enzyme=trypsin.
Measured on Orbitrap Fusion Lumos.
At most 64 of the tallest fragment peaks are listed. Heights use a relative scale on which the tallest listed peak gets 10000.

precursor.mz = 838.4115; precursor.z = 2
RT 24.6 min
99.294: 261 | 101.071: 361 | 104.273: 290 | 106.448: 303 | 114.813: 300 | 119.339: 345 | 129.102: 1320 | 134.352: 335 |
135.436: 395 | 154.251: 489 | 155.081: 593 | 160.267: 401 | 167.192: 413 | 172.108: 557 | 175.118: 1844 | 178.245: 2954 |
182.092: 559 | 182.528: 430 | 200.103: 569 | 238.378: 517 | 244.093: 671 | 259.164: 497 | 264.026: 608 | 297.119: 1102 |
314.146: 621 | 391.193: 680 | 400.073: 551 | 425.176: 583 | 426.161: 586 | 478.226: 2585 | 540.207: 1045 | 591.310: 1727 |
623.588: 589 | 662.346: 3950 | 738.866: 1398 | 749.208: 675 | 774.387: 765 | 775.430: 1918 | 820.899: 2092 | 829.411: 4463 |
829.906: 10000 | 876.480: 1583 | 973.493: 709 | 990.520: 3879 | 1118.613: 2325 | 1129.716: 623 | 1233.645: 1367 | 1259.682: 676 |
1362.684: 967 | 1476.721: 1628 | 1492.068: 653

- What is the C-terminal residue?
  R, arginine.

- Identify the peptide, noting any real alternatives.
  QANEDKNTIALSTDR
Estimated probability: 99%

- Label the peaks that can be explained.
  175.118	y1
391.193	y3
478.226	y4
591.310	y5
662.346	y6
775.430	y7
876.480	y8
990.520	y9
1118.613	y10
1233.645	y11
1362.684	y12
1476.721	y13
738.866	y13^2+
774.387	y14^2+
200.103	b2
314.146	b3
973.493	y9-NH3
182.092	b2-H2O
297.119	b3-NH3
425.176	b4-H2O
426.161	b4-NH3
540.207	b5-H2O
101.071	a1
172.108	a2
829.411	precursor-H2O^2+
829.906	precursor-NH3^2+
244.093	NE internal

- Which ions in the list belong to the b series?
  b2 and b3.

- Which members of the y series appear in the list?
  y1, y3, y4, y5, y6, y7, y8, y9, y10, y11, y12, y13 and y14.